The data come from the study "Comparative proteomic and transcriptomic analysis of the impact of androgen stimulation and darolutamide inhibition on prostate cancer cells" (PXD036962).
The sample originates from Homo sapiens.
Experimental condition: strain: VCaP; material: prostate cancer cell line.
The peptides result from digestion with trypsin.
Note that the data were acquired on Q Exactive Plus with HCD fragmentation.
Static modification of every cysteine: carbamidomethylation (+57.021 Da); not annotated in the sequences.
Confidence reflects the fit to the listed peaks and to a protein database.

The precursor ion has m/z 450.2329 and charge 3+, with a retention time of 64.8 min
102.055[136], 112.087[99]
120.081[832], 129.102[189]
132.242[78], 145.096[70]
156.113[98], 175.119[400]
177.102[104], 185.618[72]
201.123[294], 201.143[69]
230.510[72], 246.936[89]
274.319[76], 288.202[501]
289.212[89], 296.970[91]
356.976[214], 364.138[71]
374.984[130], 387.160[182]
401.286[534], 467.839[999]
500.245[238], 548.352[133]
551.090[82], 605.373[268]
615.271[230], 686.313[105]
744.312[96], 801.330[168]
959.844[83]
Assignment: N(+0.98)IRDDEGFIIR
Est. probability: 95%
Alternatives: none found
Modifications: deamidation on N1
Chemical formula: C58H93N17O20
Matched intensity: 60%
Cleavages seen: 7 of 10
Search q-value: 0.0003
Protein: Unconventional myosin-VI (MYO6, Q9UM54)
Observed mass: 1347.677 Da
Residues the ladder does not order: N1-D4
Fragment assignments:
102.055[136] "E immonium", 112.087[99] "R-NH3 immonium"
120.081[832] "F immonium", 129.102[189] "n/a"
132.242[78] "n/a", 145.096[70] "n/a"
156.113[98] "n/a", 175.119[400] "y(1)"
177.102[104] "n/a", 185.618[72] "n/a"
201.123[294] "a(2)", 201.143[69] "n/a"
230.510[72] "n/a", 246.936[89] "n/a"
274.319[76] "n/a", 288.202[501] "y(2)"
289.212[89] "n/a", 296.970[91] "n/a"
356.976[214] "n/a", 364.138[71] "n/a"
374.984[130] "n/a", 387.160[182] "internal RDD"
401.286[534] "y(3)", 467.839[999] "n/a"
500.245[238] "b(4)", 548.352[133] "y(4)"
551.090[82] "n/a", 605.373[268] "y(5)"
615.271[230] "b(5)", 686.313[105] "n/a"
744.312[96] "b(6)", 801.330[168] "b(7)"
959.844[83] "n/a"